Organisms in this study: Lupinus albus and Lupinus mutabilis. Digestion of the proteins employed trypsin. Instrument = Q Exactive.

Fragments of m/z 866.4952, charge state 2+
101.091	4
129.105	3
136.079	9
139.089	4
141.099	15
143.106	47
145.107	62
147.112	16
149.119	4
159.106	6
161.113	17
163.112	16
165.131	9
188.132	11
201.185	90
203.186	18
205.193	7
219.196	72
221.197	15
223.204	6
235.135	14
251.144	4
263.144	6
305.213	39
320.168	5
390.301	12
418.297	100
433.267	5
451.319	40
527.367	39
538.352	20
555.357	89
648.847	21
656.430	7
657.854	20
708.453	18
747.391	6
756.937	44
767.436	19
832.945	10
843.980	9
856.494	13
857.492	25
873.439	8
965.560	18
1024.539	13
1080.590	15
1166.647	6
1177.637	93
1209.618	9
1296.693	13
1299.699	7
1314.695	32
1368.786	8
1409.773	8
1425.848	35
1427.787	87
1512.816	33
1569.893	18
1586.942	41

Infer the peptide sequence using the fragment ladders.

For precursor m/z 866.4952 and charge 2+: neutral mass 1730.976 Da.

y series, read from the C-terminus, starting from water plus a proton (19.018):
y1 451.319: +432.301 = K(+304.21)
y2 538.352: +87.033 = S
y4 708.453: +170.101 = a gap (could be A + V, or G + L/I, in either order)
y6 965.560: +257.107 = a gap (could be A + W, or E + Q, in either order)
y7 1080.590: +115.030 = D
y8 1177.637: +97.047 = P
y9 1314.695: +137.058 = H
Delta (MH+ - last y): 417.29 = L/I with the terminal +304.21

The b ions, taken from the N-terminus, build up from a proton (1.007):
b1 418.297: +417.290 = L/I with the terminal +304.21
b2 555.357: +137.060 = H
b4 767.436: +212.079 = a gap (could be D + P, in either order)
b6 1024.539: +257.103 = a gap (could be A + W, or E + Q, in either order)

From these steps alone: (+304.21)-LHPD{257.103}{170.101}SK(+304.21). Each L may be isoleucine.

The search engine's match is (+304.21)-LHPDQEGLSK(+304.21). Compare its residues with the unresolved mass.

257.103 Da is QE, whose residues add up to 257.101.
170.101 Da is GL, whose residues add up to 170.106.
Its calculated mass is 1730.978 Da, and the precursor gives 1730.976.

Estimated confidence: 99%
Annotated peaks:
y1: 451.319
y2: 538.352
y4: 708.453
y6: 965.560
y7: 1080.590
y8: 1177.637
y9: 1314.695
y9^2: 657.854
b1: 418.297
b2: 555.357
b4: 767.436
b6: 1024.539
y9-H2O: 1296.693
y9-H2O^2: 648.847
a1: 390.301
a2: 527.367
parent-H2O^2: 857.492
cleaved tag: 305.213